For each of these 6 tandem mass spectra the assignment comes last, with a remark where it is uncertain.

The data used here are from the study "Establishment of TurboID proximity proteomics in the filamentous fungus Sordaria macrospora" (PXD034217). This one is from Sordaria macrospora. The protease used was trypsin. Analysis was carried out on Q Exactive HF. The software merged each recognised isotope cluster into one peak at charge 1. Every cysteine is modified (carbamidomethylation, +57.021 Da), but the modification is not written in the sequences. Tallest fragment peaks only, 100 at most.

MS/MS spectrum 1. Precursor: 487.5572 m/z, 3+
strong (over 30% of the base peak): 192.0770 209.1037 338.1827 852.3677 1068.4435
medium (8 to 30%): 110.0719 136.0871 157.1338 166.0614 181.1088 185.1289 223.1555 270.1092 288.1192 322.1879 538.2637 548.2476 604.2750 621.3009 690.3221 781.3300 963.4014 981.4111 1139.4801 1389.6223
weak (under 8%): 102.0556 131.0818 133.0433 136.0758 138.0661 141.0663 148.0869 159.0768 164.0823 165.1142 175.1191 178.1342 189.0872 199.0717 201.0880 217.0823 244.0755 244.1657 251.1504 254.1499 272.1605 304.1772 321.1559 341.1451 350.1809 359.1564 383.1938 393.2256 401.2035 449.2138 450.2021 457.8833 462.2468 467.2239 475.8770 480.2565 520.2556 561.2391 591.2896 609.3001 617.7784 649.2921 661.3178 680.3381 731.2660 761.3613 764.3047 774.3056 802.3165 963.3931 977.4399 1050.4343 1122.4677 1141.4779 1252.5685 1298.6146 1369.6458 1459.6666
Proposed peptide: unidentified

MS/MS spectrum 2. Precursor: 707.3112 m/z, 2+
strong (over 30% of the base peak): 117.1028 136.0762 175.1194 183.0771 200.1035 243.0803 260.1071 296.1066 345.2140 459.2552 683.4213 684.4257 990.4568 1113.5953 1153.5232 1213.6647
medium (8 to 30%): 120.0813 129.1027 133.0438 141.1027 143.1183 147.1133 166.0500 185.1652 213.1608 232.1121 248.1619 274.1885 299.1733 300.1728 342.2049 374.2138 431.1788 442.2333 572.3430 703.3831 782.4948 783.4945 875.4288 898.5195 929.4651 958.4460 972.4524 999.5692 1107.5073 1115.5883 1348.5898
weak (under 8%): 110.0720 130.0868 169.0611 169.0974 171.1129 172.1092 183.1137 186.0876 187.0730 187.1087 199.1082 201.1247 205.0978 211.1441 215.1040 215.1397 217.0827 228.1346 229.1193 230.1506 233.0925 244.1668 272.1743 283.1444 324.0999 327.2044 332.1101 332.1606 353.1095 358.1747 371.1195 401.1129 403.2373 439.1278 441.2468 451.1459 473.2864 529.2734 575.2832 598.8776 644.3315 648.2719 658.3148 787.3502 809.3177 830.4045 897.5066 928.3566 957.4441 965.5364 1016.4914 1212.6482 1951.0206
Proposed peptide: not identified

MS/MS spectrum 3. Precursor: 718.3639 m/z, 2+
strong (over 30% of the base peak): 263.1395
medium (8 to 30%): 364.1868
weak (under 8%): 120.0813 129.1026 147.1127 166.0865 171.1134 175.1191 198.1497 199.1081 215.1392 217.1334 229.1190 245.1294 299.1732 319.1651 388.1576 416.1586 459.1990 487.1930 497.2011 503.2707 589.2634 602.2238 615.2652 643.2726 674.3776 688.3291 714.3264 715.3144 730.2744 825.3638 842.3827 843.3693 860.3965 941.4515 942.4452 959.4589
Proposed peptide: unidentified

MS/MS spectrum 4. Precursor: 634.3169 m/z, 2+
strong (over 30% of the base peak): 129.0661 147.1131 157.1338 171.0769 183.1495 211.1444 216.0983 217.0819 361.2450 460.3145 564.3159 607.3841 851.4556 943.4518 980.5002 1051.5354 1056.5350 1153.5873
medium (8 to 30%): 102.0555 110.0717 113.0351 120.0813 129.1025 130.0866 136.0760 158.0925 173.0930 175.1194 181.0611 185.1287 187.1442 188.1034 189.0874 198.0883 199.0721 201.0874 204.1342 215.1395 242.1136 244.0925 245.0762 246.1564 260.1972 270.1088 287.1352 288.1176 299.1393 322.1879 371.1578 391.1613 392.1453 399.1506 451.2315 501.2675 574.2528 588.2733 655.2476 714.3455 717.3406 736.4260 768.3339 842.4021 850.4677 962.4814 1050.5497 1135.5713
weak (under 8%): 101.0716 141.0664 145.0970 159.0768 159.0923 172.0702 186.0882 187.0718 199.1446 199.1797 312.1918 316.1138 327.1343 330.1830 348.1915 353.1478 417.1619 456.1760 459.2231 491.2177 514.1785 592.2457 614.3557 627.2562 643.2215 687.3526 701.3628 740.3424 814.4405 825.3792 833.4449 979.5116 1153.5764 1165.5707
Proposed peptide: ESAELYEWLK [more likely than not, 70%] / anything else [less likely, 30%]
Labelled peaks: y1+ = 147.1131 | y2+ = 260.1972 | y6+ = 851.4556 | y7+ = 980.5002 | y8+ = 1051.5354 | b2+ = 217.0819 | b3+ = 288.1176 | b4+ = 417.1619 | y1-H2O+ = 129.1025 | y1-NH3+ = 130.0866 | y6-H2O+ = 833.4449 | y7-H2O+ = 962.4814 | b2-H2O+ = 199.0721 | b3-H2O+ = 270.1088 | b4-H2O+ = 399.1506 | a1+ = 102.0555 | a2+ = 189.0874 | immonium Y = 136.0760 | immonium W = 159.0923

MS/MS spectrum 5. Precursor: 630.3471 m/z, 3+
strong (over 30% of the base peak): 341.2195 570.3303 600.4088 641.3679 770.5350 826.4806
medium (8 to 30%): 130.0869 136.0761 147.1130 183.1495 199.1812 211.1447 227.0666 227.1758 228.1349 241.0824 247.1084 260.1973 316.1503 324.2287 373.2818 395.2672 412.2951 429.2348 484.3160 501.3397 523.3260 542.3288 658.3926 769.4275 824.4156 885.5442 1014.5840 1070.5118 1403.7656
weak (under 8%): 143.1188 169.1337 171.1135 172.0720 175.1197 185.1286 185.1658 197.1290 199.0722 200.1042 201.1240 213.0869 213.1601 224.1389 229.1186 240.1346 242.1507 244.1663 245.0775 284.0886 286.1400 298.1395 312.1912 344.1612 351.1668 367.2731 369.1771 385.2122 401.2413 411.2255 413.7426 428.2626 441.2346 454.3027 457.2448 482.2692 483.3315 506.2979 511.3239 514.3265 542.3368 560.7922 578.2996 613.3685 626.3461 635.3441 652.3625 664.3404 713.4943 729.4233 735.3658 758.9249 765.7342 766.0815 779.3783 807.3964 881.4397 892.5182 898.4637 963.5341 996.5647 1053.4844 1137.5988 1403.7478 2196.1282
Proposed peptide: unidentified

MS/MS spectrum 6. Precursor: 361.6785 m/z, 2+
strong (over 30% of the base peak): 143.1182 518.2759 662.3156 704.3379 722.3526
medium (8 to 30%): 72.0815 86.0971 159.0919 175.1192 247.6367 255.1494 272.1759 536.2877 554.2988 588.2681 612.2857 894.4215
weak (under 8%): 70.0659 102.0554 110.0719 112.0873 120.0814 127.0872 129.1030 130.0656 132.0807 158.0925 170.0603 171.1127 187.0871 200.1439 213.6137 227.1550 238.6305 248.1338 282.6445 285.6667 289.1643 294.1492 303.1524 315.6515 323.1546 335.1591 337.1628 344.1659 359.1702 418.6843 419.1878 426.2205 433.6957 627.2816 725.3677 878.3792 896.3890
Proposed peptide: no peptide assigned